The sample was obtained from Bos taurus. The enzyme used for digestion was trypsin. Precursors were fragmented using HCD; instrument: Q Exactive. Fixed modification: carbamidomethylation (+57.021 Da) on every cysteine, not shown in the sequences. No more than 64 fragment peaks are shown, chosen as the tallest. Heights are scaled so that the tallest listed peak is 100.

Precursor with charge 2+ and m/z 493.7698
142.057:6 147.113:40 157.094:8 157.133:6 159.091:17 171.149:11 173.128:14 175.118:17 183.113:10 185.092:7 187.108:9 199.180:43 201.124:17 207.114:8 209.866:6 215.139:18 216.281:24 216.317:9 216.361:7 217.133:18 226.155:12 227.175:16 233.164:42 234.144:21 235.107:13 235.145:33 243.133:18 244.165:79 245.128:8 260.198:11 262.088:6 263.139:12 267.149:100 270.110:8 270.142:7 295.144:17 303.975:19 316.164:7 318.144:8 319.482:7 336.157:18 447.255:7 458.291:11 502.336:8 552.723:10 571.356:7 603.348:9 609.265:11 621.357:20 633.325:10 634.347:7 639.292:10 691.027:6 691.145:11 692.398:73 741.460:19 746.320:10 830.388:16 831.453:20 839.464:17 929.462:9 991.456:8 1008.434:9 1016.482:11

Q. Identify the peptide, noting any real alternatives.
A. FFAYTLPK, probability 99%

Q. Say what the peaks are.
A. {"267.149": "a2", "244.165": "y2", "692.398": "y6", "147.113": "y1", "621.357": "y5", "336.157": "internal-AYT", "839.464": "y7", "295.144": "b2", "226.155": "y2-H2O", "603.348": "y5-H2O", "318.144": "internal-AYT-H2O"}

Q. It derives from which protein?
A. Histidine-rich glycoprotein (Fragments) (HRG, P33433), residues 389 to 396 (not unique: other genes encoding it, 1).

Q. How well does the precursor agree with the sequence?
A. From the calculated m/z, 493.7709, an error of -2.3 ppm follows.

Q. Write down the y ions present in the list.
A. y1, y2, y5, y6 and y7.

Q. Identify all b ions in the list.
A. b2.